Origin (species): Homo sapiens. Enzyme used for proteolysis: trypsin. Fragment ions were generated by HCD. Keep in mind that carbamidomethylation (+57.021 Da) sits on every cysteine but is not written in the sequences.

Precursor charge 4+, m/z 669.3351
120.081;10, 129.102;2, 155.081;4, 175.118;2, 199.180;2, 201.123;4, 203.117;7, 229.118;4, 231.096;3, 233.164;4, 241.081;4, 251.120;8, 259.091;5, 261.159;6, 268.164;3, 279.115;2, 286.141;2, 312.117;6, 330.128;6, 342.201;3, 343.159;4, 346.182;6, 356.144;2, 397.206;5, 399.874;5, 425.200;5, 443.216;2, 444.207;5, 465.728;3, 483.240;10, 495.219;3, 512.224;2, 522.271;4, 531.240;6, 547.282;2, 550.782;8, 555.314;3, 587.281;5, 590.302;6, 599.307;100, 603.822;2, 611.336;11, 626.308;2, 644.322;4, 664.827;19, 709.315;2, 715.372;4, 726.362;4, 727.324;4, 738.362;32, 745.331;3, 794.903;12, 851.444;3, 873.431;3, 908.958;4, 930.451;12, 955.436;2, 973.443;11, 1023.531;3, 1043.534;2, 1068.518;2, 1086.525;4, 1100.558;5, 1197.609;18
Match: EEALSTGGLDLIFMPGLGFDKHGNR
Estimated confidence: 99%
Precursor mass error: -4.0 ppm
Backbone bonds with an ion: 19 of 24
Protein: 5-formyltetrahydrofolate cyclo-ligase (MTHFS, P49914)
Protein positions: 121-145
Organism: Homo sapiens
Neutral mass: 2673.311 Da
Annotation:
599.307 → y11 2+
738.362 → y13 2+
664.827 → y12 2+
1197.609 → y11
794.903 → y14 2+
930.451 → y8
611.336 → y5
973.443 → b10
120.081 → imm. F
483.240 → y4
550.782 → y10 2+
251.120 → internal FM-CO
312.117 → b3-H2O
261.159 → internal IF
590.302 → y11-H2O 2+
346.182 → y3
330.128 → b3
399.874 → y11 3+
587.281 → internal PGLGFD
425.200 → b4-H2O
259.091 → b2
1100.558 → y10
201.123 → internal LS
155.081 → internal PG
726.362 → y6
908.958 → y16 2+
233.164 → internal IF-CO
1086.525 → b11
229.118 → internal LD
727.324 → b8-H2O
522.271 → y9 2+
343.159 → internal GGLD
241.081 → b2-H2O
465.728 → y8 2+
745.331 → b8
851.444 → y15 2+
342.201 → internal LDL
873.431 → y7
231.096 → a2
268.164 → internal PGL
955.436 → b10-H2O
175.118 → y1
443.216 → b4
1068.518 → b11-H2O
279.115 → internal FM
1043.534 → y9